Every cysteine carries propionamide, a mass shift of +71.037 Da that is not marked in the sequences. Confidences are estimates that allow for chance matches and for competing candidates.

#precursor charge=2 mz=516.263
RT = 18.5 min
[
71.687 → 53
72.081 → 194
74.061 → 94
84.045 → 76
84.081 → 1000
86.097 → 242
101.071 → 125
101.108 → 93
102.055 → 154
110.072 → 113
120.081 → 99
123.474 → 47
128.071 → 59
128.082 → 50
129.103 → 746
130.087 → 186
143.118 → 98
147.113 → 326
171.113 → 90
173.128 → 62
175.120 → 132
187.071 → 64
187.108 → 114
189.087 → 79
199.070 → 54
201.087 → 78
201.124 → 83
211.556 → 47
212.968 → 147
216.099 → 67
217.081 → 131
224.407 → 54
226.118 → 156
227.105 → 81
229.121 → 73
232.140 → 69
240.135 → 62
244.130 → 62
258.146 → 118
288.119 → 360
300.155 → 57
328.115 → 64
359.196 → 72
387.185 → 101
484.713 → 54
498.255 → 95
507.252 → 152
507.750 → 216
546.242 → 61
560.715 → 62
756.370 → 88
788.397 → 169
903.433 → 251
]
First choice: KDACGPLEK (prob. 0.98)
Mods: only the fixed ones
Molecular formula: C43H74N12O15S
Bonds covered: 5 of 8
Neutral mass: 1030.511 Da
Explained peaks: imm(E-H2O) at 84.045 | imm(K-NH3) at 84.081 | imm(L/I) at 86.097 | a1+ at 101.108 | imm(E) at 102.055 | y1-H2O+ at 129.103 | y1-NH3+ at 130.087 | y1+ at 147.113 | b2-H2O+ at 226.118 | b2-NH3+ at 227.105 | b2+ at 244.130 | y2-H2O+ at 258.146 | prec-H2O++ at 507.252 | prec-NH3++ at 507.750 | b5+ at 546.242 | b7+ at 756.370 | y7+ at 788.397 | y8+ at 903.433

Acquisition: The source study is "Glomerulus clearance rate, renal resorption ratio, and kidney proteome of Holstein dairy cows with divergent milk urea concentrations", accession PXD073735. Taxonomy: Bos taurus. Protease: trypsin. The mass spectrometer used for acquisition was Q Exactive HF.